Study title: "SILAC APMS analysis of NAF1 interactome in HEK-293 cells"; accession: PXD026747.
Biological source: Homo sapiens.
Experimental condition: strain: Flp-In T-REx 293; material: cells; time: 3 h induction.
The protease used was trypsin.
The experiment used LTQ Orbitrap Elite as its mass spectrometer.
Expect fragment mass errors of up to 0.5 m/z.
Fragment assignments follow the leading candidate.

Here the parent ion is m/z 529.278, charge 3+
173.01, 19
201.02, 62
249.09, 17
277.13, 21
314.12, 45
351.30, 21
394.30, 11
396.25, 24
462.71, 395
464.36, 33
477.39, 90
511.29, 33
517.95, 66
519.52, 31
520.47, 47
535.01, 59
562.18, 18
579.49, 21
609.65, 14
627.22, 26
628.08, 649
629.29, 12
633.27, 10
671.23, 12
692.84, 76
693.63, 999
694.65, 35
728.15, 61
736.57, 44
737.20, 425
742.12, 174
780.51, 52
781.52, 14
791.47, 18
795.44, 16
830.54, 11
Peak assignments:
  351.30 y3
  464.36 y4
  579.49 y5
  791.47 y7
  396.25 y7^2
  477.39 y8^2
  535.01 y9^2
  628.08 y10^2
  693.63 y11^2
  462.71 y11^3
  737.20 y12^2
  201.02 b2
  795.44 b6
  314.12 b3-H2O
Shortlist:
#1 LSMWDR(+6.02)PDDLIGR(+6.02) (very high, 99%)
Formula: C56[13C]12H108N20O21S | Monoisotopic mass: 1584.8121 Da | Share of listed intensity explained: 78% | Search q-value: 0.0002 | Protein match: Transcription elongation regulator 1 (TCERG1, O14776) | Location: 553-565 | Organism: Homo sapiens | Order taken from the database: P7-D8, I11-R13